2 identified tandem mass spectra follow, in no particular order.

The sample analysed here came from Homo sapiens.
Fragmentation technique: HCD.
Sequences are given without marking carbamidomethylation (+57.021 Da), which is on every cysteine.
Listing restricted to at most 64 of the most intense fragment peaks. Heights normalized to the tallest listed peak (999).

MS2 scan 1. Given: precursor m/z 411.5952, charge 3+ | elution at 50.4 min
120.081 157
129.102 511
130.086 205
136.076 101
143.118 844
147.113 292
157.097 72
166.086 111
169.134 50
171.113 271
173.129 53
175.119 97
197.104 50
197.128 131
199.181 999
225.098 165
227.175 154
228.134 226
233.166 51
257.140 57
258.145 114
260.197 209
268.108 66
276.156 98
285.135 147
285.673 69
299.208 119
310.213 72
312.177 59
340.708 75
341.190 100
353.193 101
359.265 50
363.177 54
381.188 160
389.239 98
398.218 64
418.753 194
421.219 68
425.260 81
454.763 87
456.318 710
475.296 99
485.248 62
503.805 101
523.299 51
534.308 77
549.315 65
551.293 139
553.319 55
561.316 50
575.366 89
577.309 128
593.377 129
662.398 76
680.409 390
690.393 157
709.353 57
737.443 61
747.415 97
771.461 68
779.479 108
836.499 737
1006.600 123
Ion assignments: y(1)-H2O at 129.102, y(1)-NH3 at 130.086, internal IG-CO at 143.118, y(1) at 147.113, internal GV at 157.097, internal PV-CO at 169.134, internal IG at 171.113, internal SH-CO at 197.104, internal PV at 197.128, a(2) at 199.181, internal SH at 225.098, b(2) at 227.175, internal GLG at 228.134, y(2) at 260.197, internal PVL at 310.213, y(6)^2+ at 340.708, y(3) at 359.265, internal GVSH at 381.188, y(8)^2+ at 418.753, internal VSHP at 421.219, y(4) at 456.318, y(9)^2+ at 475.296, y(10)^2+ at 503.805, y(5) at 593.377, y(6)-H2O at 662.398, y(6) at 680.409, y(7) at 779.479, y(8) at 836.499, y(10) at 1006.600
Best match: LIGLGVSHPVLK
Conf.: 99%
Not ruled out: none in contention
Mods: none; Chemical formula: C58H101N15O14; Matched intensity: 70%; Bonds covered: 10 of 11; From protein: Cytochrome b-c1 complex subunit 2, mitochondrial (UQCRC2, P22695)

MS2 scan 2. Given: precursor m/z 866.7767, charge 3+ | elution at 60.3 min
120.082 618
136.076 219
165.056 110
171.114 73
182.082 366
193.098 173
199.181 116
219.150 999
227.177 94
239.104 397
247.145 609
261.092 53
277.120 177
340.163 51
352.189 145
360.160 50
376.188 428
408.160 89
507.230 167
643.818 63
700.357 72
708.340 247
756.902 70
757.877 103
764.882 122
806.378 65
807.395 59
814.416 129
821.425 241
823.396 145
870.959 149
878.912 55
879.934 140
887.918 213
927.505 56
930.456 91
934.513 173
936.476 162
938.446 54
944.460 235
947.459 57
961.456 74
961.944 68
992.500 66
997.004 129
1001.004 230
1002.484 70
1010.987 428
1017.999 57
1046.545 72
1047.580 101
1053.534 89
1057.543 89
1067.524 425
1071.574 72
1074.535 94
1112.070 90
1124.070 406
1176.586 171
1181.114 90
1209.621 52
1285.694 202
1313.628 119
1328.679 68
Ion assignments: F immonium at 120.082, Y immonium at 136.076, internal IG at 171.114, y(1) at 182.082, internal IL-CO at 199.181, a(2) at 219.150, internal IL at 227.177, y(2) at 239.104, b(2) at 247.145, internal EM at 261.092, internal FE at 277.120, internal PNQ at 340.163, y(3) at 352.189, internal EMV at 360.160, b(3) at 376.188, internal FEM at 408.160, b(4) at 507.230, b(7) at 806.378, b(16)-NH3^2+ at 938.446, b(17)^2+ at 1010.987, y(18)^2+ at 1046.545, b(18)^2+ at 1067.524, y(19)^2+ at 1112.070, b(19)^2+ at 1124.070, y(20)^2+ at 1176.586, y(11) at 1285.694, b(11) at 1313.628
Best match: VFEMVEALQEHPRDPNQILIGY
Conf.: 99%
Not ruled out: none in contention
Mods: none; Chemical formula: C117H180N30O35S; Matched intensity: 61%; Bonds covered: 10 of 21; From protein: LLGL scribble cell polarity complex component 2 (LLGL2, Q6P1M3)